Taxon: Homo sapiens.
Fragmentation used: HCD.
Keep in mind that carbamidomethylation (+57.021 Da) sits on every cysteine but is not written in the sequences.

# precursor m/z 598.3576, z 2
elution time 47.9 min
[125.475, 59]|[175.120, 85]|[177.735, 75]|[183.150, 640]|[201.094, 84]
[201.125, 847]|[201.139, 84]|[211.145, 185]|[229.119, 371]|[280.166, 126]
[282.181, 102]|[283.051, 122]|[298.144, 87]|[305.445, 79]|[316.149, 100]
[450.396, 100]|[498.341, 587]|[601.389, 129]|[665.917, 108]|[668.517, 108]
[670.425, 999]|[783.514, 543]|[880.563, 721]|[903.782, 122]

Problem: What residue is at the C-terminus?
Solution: Arginine, i.e. R.

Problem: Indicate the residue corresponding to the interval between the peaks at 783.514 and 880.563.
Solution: Difference 97.049, in line with proline (P) (residue mass 97.053).

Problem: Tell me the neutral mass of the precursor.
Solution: It is 1194.701 Da, since (m/z − 1.00728) × 2 gives that value.

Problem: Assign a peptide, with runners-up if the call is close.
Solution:
  DLSPLATPIIR: secure

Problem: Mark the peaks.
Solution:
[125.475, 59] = ?|[175.120, 85] = y1|[177.735, 75] = ?|[183.150, 640] = int(PL-CO)|[201.094, 84] = ?
[201.125, 847] = a2|[201.139, 84] = ?|[211.145, 185] = int(PL)|[229.119, 371] = b2|[280.166, 126] = ?
[282.181, 102] = int(PLA)|[283.051, 122] = ?|[298.144, 87] = ?|[305.445, 79] = ?|[316.149, 100] = b3
[450.396, 100] = ?|[498.341, 587] = y4|[601.389, 129] = ?|[665.917, 108] = ?|[668.517, 108] = ?
[670.425, 999] = y6|[783.514, 543] = y7|[880.563, 721] = y8|[903.782, 122] = ?

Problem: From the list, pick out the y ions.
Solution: y1, y4, y6, y7 and y8.

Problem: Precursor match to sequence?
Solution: Against the calculated m/z of 598.3559, the error is +2.9 ppm.